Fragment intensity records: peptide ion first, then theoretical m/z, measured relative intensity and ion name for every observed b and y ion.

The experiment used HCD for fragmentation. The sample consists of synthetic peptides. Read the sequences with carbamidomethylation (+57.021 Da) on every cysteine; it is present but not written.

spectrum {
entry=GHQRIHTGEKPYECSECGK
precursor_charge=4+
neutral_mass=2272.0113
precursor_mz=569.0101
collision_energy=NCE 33
       m/z I(rel) [%] Annotation
  147.1128       27.7         y1
  195.0876       71.0         b2
  204.1343       29.2         y2
  323.1462        9.4         b3
  364.1649       29.9         y3
  365.1988       21.9       b6²⁺
  414.5548        9.6      b11³⁺
  415.7226       15.7       b7²⁺
  444.2334        9.5       b8²⁺
  479.2473       14.3         b4
  493.2075       10.1         y4
  508.7547       25.6       b9²⁺
  511.9234       19.6      b13³⁺
  565.2181       28.2       y9²⁺
  572.8021       21.8      b10²⁺
  580.2396       44.8         y5
  592.3314       28.6         b5
  629.2656       13.1      y10²⁺
  650.9647       14.8      y16³⁺
  693.6509      100.0      y17³⁺
  722.2976       16.1      y12²⁺
  740.2702       61.9         y6
  772.8214       32.0      y13²⁺
  869.3128       43.1         y7
 1016.5021       10.6         b9
 1032.3761       21.9         y8
 1129.4288       48.6         y9
}

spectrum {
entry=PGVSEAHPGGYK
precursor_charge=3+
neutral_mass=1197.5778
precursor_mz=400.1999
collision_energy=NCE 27
       m/z I(rel) [%] Annotation
  147.1128       14.1         y1
  155.0815       31.6         b2
  254.1499       10.5         b3
  261.1396       32.6       y5²⁺
  310.1761        5.3         y2
  329.6690        5.9       y6²⁺
  339.6639       24.3       b7²⁺
  341.1819        3.4         b4
  365.1876       13.2       y7²⁺
  367.1976        2.6         y3
  424.2191       16.1         y4
  429.7089        6.4       y8²⁺
  445.2118       12.3      b10²⁺
  470.2245        8.2         b5
  473.2249       47.5       y9²⁺
  521.2719      100.0         y5
  522.7591       15.0      y10²⁺
  541.2617       15.1         b6
  551.2698       47.6      y11²⁺
  658.3307       11.1         y6
  678.3206       11.3         b7
  729.3679       11.7         y7
  858.4105        4.9         y8
  945.4424       19.7         y9
}

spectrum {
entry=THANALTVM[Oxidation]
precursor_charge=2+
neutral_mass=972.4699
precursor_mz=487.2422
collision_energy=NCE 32
       m/z I(rel) [%] Annotation
  166.0532      100.0         y1
  239.1139       19.3         b2
  248.1192        0.7       b5²⁺
  265.1216       21.2         y2
  304.6612        0.4       b6²⁺
  310.1510        9.6         b3
  355.1850        2.5       b7²⁺
  366.1693        2.3         y3
  404.7192        1.8       b8²⁺
  424.1939        7.7         b4
  495.2310       24.4         b5
  608.3151       12.8         b6
  664.3334        1.0         y6
  709.3628        9.0         b7
  808.4312        2.6         b8
}

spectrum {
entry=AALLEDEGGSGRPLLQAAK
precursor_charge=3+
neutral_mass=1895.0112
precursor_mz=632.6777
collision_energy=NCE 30
       m/z I(rel) [%] Annotation
  143.0815       12.9         b2
  147.1128        9.0         y1
  218.1499        5.9         y2
  256.1656       38.1         b3
  289.1870        5.2         y3
  369.2496        4.4         b4
  417.2456        2.8         y4
  477.2982        1.0       y9²⁺
  498.2922        0.9         b5
  520.8142        1.1      y10²⁺
  530.3297        1.0         y5
  549.3250        3.8      y11²⁺
  577.8356       15.8      y12²⁺
  642.3569       19.2      y13²⁺
  699.8704       46.4      y14²⁺
  740.4665        3.3         y7
  764.3917      100.0      y15²⁺
  799.3832        0.9         b8
  820.9338       73.1      y16²⁺
  877.4758       18.3      y17²⁺
  912.9943        1.7      y18²⁺
 1154.6641        1.4        y12
}

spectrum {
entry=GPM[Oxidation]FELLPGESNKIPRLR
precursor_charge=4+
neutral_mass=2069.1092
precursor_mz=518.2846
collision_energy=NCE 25
       m/z I(rel) [%] Annotation
  155.0815        1.5         b2
  175.1190        1.3         y1
  288.2030        0.3         y2
  302.1169        1.3         b3
  328.5418        0.2       y8³⁺
  371.5560        0.3       y9³⁺
  390.5632        0.3      y10³⁺
  422.9141       97.2      y11³⁺
  448.7931        0.4       y7²⁺
  449.1853        1.1         b4
  460.6088        4.6      y12³⁺
  492.3091        2.8       y8²⁺
  541.3176        1.5      y14³⁺
  556.8304        2.1       y9²⁺
  578.2279        5.4         b5
  585.3411       10.7      y10²⁺
  590.3405        5.3      y15³⁺
  633.8675      100.0      y11²⁺
  639.3522        4.7      y16³⁺
  690.4095        1.7      y12²⁺
  691.3120       28.8         b6
  746.9515        0.5      y13²⁺
  804.3961        8.9         b7
  811.4728        0.4      y14²⁺
}

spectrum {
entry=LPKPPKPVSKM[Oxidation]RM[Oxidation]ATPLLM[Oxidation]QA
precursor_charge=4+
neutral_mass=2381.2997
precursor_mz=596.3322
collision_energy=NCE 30
       m/z I(rel) [%] Annotation
  211.1441       12.4         b2
  218.1135       30.9         y2
  331.2234        3.3       b6²⁺
  339.2391       17.4         b3
  365.1489       13.6         y3
  429.2840        1.8       b8²⁺
  436.2918        1.0         b4
  478.2330        1.7         y4
  536.8475        1.5      b10²⁺
  565.6530       16.1      b15³⁺
  591.3171        1.4         y5
  598.0039       18.7      b16³⁺
  635.6986      100.0      b17³⁺
  661.4396        3.4         b6
  673.3933       91.8      b18³⁺
  722.4051       27.4      b19³⁺
  847.9758        8.7      b15²⁺
  953.0443       30.9      b17²⁺
 1009.5863       12.3      b18²⁺
}

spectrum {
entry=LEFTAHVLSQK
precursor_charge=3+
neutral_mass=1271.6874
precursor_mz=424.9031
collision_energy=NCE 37
       m/z I(rel) [%] Annotation
  147.1128       84.1         y1
  243.1339       60.0         b2
  275.1714       24.9         y2
  350.1767        1.7       b6²⁺
  356.2110       64.2       y6²⁺
  362.2034       94.8         y3
  390.2024        1.2         b3
  391.7296       19.9       y7²⁺
  442.2534       18.9       y8²⁺
  475.2875      100.0         y4
  515.7877        4.9       y9²⁺
  574.3559       75.3         y5
  580.3090        2.0      y10²⁺
  699.3461        1.6         b6
  711.4148       37.1         y6
  782.4519       24.2         y7
  798.4145        4.4         b7
  883.4996       15.5         y8
}

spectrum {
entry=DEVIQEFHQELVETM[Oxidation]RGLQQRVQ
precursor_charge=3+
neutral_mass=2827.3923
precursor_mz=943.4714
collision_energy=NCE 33
       m/z I(rel) [%] Annotation
  147.0764       50.4         y1
  245.0768      100.0         b2
  344.1452       83.5         b3
  457.2293       12.6         b4
  616.8300        9.0      y10²⁺
  714.3304       10.9         b6
  730.8856        5.3      y12²⁺
  787.4276        6.4      y13²⁺
  851.9489       10.5      y14²⁺
  915.9781       22.7      y15²⁺
  984.5076       28.6      y16²⁺
 1058.0419       21.8      y17²⁺
 1122.5631       28.4      y18²⁺
 1186.5924       35.2      y19²⁺
 1243.1344       10.5      y20²⁺
}

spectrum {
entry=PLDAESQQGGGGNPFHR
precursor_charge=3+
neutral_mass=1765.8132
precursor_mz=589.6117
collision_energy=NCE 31
       m/z I(rel) [%] Annotation
  175.1190       34.6         y1
  211.1441       30.4         b2
  278.6532       23.2       y4²⁺
  312.1779       20.2         y2
  326.1711       40.3         b3
  335.6746        7.9       y5²⁺
  364.1854        6.5       y6²⁺
  392.6961        9.5       y7²⁺
  397.2082       23.4         b4
  421.2068       17.0       y8²⁺
  449.7176       27.3       y9²⁺
  459.2463       20.0         y3
  513.7468        7.2      y10²⁺
  526.2507       55.6         b5
  556.2991       69.1         y4
  613.2828       29.2         b6
  621.2921       21.3      y12²⁺
  670.3420       15.5         y5
  685.8134       13.0      y13²⁺
  721.3320       23.2      y14²⁺
  727.3634       17.7         y6
  741.3414       22.7         b7
  778.8455       74.0      y15²⁺
  784.3849       19.3         y7
  835.3875       42.6      y16²⁺
  841.4064       44.5         y8
  898.4278      100.0         y9
 1026.4865       21.8        y10
}

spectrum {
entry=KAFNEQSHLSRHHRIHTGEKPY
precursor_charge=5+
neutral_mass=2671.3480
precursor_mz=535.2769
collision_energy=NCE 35
       m/z I(rel) [%] Annotation
  182.0812        5.3         y1
  200.1394        2.4         b2
  279.1339      100.0         y2
  528.2671        6.8       b9²⁺
  539.9501        7.5      y13³⁺
  577.6448       15.6      y14³⁺
  590.2933       10.5         b5
  619.3254       31.6      y10²⁺
  623.3311       17.1      y15³⁺
  652.3417       27.5      y16³⁺
  695.0280       11.3      y17³⁺
  738.0421       12.2      y18³⁺
  756.0494       19.8      b19³⁺
  776.0565       27.5      y19³⁺
}

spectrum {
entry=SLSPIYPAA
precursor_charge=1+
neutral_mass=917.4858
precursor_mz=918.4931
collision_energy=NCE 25
       m/z I(rel) [%] Annotation
  258.1448       44.4         y3
  288.1554        4.9         b3
  385.2082        3.2         b4
  421.2082       48.9         y4
  498.2922       24.8         b5
  631.3450       54.3         y6
  661.3555      100.0         b6
  718.3770       11.0         y7
  758.4083        6.8         b7
  829.4454        9.1         b8
}